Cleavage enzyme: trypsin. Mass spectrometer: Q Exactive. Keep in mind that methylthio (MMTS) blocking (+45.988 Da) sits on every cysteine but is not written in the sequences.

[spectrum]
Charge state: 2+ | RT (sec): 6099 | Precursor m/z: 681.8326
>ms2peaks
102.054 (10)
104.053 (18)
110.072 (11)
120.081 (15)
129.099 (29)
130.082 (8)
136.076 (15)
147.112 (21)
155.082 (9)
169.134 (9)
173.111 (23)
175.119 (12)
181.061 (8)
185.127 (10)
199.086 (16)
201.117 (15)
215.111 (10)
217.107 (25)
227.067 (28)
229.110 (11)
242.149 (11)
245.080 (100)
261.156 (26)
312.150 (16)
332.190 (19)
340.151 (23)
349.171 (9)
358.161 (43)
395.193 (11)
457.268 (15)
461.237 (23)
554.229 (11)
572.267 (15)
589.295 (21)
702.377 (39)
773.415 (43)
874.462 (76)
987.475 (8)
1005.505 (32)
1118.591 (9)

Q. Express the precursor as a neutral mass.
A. The value is 1361.651 Da, the product of (m/z − 1.00728) and 2.

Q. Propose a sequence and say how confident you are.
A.
1. EDLMTALQEANK [firm]

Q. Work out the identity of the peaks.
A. y1+ (147.112); y2+ (261.156); y3+ (332.190); y4+ (461.237); y5+ (589.295); y6+ (702.377); y7+ (773.415); y8+ (874.462); y9+ (1005.505); y10+ (1118.591); b2+ (245.080); b3+ (358.161); y5-NH3+ (572.267); b2-H2O+ (227.067); b3-H2O+ (340.151); a1+ (102.054); AL internal (185.127); LQ internal (242.149); immonium M (104.053)

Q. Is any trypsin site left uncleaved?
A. No, none.

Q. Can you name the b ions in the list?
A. b2 and b3.

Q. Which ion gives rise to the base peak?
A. For m/z 245.080, the assignment is b2+: the first 2 residues (ED), charge 1+.